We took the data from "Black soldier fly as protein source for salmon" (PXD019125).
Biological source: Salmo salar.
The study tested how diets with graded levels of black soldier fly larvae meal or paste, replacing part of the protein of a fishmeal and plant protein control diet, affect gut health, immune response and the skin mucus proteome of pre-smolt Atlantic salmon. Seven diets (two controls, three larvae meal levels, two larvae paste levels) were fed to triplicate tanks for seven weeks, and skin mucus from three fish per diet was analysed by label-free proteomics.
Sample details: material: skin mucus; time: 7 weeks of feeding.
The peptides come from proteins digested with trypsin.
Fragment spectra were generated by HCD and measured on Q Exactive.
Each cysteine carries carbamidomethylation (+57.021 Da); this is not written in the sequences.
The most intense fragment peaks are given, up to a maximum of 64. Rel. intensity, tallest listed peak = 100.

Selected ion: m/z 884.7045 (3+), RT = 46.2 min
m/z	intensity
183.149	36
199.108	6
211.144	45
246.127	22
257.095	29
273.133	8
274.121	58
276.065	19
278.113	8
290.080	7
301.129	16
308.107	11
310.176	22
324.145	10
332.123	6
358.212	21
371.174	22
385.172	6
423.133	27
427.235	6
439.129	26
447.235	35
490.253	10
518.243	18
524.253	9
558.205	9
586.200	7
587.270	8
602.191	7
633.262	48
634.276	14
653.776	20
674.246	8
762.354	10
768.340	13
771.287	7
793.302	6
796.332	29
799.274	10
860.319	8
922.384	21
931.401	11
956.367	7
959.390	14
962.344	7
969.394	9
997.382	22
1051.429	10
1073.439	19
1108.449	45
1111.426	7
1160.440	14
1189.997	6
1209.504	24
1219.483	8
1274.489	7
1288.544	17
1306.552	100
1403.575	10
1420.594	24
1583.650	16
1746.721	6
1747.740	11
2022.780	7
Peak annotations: y_2 +YK (310.176) | y_3 +H (447.235) | y_5 +EW (762.354) | y_6 +C (922.384) | y_7 +E (1051.429) | y_8 +G (1108.449) | y_9 +T (1209.504) | y_10 +P (1306.552) | y_10++ (653.776) | y_11 +N (1420.594) | y_12 +Y (1583.650) | y_13 +Y (1746.721) | y_18++ (1189.997) | b_2 +IC (274.121) | b_3 +P (371.174) | y_10-H2O (1288.544) | y_11-NH3 (1403.575) | a_2 (246.127) | internal-PL-CO (183.149) | internal-PT (199.108) | internal-PL (211.144) | internal-HY-CO (273.133) | internal-CD (276.065) | internal-YN (278.113) | internal-EC (290.080) | internal-HY (301.129) | internal-FC (308.107) | internal-WH (324.145) | internal-PLF (358.212) | internal-PTGE (385.172) | internal-FCD (423.133) | internal-CDY (439.129) | internal-CPLF (518.243) | internal-FCDY (586.200) | internal-CDYY (602.191) | internal-PTGECE (674.246) | internal-PLFCDY (796.332)
Interpretation: ICPLFCDYYNPTGECEWHYK
Confidence: 0.99
PTMs: only the fixed ones | Theoretical neutral mass: 2651.0920 Da | Matched intensity: 71% | Bond coverage: 13 of 19